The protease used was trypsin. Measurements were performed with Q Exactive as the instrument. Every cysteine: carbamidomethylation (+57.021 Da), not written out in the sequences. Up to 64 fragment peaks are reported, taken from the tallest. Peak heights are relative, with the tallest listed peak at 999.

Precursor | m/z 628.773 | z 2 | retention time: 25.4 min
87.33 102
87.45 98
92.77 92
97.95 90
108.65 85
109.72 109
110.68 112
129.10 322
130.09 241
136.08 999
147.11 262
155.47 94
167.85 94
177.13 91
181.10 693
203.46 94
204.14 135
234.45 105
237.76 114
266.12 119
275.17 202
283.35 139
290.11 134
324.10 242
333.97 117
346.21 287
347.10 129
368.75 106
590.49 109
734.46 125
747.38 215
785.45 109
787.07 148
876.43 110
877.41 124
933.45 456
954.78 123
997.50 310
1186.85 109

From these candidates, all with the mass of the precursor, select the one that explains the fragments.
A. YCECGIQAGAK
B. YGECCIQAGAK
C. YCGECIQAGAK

Option: C; peptide: YCGECIQAGAK.

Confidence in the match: 0.99
Labelled peaks:
129.10	y1-H2O
130.09	y1-NH3
136.08	imm Y
147.11	y1
275.17	y3
324.10	b2
346.21	y4
347.10	int(CGE)
747.38	y7
876.43	y8
933.45	y9